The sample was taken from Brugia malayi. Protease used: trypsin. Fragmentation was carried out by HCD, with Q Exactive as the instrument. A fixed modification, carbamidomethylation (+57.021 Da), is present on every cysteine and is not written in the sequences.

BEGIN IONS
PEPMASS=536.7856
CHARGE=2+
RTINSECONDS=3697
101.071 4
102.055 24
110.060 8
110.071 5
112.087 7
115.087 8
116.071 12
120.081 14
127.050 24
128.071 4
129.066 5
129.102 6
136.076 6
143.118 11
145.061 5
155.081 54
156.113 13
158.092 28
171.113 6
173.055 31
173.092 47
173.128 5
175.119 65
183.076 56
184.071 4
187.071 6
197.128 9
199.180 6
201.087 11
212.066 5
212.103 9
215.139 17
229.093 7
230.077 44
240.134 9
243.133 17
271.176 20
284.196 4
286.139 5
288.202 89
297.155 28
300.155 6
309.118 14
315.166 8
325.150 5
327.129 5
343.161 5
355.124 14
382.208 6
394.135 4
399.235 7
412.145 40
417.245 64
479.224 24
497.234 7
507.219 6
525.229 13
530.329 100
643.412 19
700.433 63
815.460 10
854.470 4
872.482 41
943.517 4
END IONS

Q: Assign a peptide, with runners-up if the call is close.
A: EAGDGLIELR
Reliability: 99%
Also possible: none

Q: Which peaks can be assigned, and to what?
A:
ion	m/z
y_4	530.329
y_2	288.202
y_1	175.119
y_3	417.245
y_6	700.433
b_2-H2O	183.076
a_2	173.092
internal GDG	230.077
y_8	872.482
b_5-H2O	412.145
internal GD	173.055
y_1-NH3	158.092
a_1	102.055
y_2-NH3	271.176
y_5	643.412
internal IE-CO	215.139
internal IE	243.133
b_4-H2O	355.124
b_6-H2O	525.229
b_2	201.087
internal GL-CO	143.118
y_7	815.460
y_3-H2O	399.235
imm(R-NH3)	112.087
internal GL	171.113
internal GD-CO	145.061
internal AG	129.066
internal DGL	286.139
internal GDGL	343.161
internal GLI	284.196
y_9	943.517
internal AG-CO	101.071
y_8-H2O	854.470

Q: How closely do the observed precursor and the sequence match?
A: Calculated m/z 536.7853 implies an error of +0.6 ppm.